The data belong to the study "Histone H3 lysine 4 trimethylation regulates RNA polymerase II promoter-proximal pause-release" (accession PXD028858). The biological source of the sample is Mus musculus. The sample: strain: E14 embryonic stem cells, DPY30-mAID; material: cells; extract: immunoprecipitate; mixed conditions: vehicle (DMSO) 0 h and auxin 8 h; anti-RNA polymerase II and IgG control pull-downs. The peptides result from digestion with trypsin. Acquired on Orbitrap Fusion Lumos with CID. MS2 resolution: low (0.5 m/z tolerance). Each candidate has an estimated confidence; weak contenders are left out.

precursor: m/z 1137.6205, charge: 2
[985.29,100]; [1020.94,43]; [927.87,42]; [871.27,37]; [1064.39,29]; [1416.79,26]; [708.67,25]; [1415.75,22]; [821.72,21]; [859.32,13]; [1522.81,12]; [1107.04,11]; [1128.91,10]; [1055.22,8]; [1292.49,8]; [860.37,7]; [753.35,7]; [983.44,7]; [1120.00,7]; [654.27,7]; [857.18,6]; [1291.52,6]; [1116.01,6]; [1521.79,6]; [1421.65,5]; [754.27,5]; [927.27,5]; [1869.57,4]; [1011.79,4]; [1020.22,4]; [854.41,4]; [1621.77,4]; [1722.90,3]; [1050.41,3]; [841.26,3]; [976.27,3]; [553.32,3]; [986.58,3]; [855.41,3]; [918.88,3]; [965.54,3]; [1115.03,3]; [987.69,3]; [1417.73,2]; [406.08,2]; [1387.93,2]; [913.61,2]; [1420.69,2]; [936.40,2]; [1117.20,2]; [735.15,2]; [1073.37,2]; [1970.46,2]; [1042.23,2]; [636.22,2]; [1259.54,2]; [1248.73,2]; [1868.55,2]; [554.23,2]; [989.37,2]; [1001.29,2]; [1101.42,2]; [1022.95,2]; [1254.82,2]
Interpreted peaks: 859.32: y8, 1291.52: y9 +K(+304.21), 1420.69: y10 +E, 1521.79: y11 +T, 406.08: b1 +(+304.21)-T, 553.32: b2 +F, 654.27: b3 +T, 753.35: b4 +V, 854.41: b5 +T, 983.44: b6 +E, 1415.75: b7 +K(+304.21), 708.67: b7(2+), 821.72: b9(2+) +PE, 871.27: b10(2+) +V, 927.87: b11(2+) +I, 985.29: b12(2+) +D, 1020.94: b13(2+) +A, 1064.39: b14(2+) +S, 841.26: y8-H2O, 636.22: b3-H2O, 965.54: b6-H2O, 1722.90: b10-H2O, 754.27: b4 iso1, 860.37: y8 iso1
Matches:
1) (+304.21)-TFTVTEK(+304.21)PEVIDASE: 99%
Modifications: a TMTpro tag on the N-terminus and a TMTpro tag on K7; Molecular formula: C89[13C]14H166N18[15N]4O34; Precursor error: -1.0 ppm; Intensity explained: 69%; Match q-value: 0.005; From protein: Immunoglobulin G-binding protein G (spg, P06654); Species: Streptococcus sp.; Termini: one end was not made by the enzyme